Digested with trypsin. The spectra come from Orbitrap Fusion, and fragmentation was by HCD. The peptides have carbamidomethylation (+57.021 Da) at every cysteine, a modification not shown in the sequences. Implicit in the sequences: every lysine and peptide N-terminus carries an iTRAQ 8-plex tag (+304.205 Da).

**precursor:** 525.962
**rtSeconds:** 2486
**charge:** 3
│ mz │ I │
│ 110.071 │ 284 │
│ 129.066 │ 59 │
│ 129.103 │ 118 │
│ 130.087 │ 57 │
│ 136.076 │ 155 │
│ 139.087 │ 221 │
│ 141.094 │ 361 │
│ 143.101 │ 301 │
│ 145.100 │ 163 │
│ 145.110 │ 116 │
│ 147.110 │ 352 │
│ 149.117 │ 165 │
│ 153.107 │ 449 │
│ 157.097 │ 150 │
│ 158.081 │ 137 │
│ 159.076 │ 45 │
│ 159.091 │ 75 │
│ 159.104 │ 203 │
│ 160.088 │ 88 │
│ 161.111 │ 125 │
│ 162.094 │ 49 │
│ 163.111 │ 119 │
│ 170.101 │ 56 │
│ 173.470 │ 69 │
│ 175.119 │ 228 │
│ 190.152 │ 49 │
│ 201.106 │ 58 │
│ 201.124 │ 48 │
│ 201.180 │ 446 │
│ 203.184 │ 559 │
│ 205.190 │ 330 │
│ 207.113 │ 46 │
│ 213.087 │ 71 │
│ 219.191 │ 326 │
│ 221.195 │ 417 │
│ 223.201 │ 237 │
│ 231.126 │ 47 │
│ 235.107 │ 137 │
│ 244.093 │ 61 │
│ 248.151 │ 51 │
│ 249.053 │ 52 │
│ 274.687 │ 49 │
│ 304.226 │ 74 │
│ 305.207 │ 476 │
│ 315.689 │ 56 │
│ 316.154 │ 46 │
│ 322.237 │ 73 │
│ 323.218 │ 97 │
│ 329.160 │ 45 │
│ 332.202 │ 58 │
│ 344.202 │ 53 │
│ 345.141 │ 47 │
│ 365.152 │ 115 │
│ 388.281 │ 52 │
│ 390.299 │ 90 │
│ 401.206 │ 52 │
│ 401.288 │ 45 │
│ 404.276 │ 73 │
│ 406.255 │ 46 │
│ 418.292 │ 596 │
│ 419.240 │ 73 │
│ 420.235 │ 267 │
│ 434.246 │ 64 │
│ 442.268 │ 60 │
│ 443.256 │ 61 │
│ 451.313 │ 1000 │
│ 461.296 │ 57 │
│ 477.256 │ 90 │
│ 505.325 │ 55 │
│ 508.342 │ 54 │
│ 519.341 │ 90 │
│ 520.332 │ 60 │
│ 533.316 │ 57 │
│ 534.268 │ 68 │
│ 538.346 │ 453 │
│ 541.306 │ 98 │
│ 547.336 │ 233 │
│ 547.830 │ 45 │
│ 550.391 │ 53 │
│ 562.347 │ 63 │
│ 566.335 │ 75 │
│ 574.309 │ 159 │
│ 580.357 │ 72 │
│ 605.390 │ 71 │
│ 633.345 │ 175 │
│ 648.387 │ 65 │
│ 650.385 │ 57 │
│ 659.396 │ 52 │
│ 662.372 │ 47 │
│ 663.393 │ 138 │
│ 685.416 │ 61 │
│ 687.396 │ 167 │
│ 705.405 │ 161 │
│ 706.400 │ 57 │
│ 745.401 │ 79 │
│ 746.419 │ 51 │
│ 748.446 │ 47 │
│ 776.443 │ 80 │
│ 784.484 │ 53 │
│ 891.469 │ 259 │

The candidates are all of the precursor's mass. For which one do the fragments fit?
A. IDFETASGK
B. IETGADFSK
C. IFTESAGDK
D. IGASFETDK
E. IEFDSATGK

Answer: B, IETGADFSK. Matched ions (b and y): 4 for A, 9 for B, 3 for C, 3 for D and 4 for E.

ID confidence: near certain, 99%
Marked peaks: 244.09 int GAD; 345.14 int TGAD; 390.30 a1; 418.29 b1; 451.31 y1; 519.34 a2; 520.33 y2-18; 538.35 y2; 547.34 b2; 648.39 b3; 685.42 y3; 687.40 b4-18; 705.41 b4; 748.45 a5; 776.44 b5; 891.47 b6